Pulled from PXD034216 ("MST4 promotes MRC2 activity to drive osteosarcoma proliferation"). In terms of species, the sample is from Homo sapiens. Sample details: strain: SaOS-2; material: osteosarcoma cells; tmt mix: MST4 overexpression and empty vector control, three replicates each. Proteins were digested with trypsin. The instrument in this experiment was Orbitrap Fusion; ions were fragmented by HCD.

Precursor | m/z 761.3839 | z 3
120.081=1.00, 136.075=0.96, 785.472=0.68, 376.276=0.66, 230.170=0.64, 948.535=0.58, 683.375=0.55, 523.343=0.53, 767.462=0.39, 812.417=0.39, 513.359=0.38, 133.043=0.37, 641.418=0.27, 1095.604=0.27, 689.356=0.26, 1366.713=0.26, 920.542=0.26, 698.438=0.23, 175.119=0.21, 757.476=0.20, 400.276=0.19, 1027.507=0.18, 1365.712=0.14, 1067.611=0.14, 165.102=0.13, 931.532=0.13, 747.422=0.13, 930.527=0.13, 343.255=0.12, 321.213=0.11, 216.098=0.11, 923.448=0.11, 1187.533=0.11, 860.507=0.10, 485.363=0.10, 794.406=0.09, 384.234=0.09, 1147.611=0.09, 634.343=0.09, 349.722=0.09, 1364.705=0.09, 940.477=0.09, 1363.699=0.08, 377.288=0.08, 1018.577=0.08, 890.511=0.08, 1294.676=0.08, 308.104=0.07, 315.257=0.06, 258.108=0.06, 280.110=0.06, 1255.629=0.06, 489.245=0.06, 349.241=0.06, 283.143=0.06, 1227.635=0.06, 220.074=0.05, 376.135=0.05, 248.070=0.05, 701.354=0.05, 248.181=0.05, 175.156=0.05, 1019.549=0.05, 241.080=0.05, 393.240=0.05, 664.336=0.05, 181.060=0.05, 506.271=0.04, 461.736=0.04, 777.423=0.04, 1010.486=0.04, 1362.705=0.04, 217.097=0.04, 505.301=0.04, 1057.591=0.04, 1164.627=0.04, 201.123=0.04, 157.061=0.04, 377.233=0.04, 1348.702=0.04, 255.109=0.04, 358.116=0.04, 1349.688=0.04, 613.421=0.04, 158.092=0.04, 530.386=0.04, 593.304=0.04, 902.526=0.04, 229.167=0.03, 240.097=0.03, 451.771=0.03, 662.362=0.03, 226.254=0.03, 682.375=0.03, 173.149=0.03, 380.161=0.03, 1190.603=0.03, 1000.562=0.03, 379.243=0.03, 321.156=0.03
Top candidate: [+229.1629]-LGIQGSYFC[+57.0215]SQEC[+57.0215]FK[+229.1629] (0.99)
Formula: C96[13C]8H158N22[15N]2O29S2; Explained intensity: 73%; Backbone bonds with an ion: 14 of 14; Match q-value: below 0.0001; Precursor neutral mass: 2281.130 Da
Peak assignments:
120.081 Imm-F
133.043 Imm-C(cam)
136.075 Imm-Y
216.098 int. SQ
220.074 int. C[+57.0215]S-28
230.170 cleaved tag
240.097 int. QE-18
248.070 int. C[+57.0215]S
258.108 int. QE
280.110 int. FC[+57.0215]-28
308.104 int. FC[+57.0215]
315.257 a1
343.255 b1
376.276 y1
400.276 b2
461.736 y5-18(2+)
485.363 a3
513.359 b3
523.343 y2
613.421 a4
641.418 b4
683.375 y3
698.438 b5
757.476 a6
767.462 b6-18
785.472 b6
794.406 y4-18
812.417 y4
920.542 a7
923.448 y5-17
930.527 b7-18
931.532 b7-18 M+1
940.477 y5
948.535 b7
1010.486 y6-17
1027.507 y6
1067.611 a8
1095.604 b8
1187.533 y7
1227.635 a9
1255.629 b9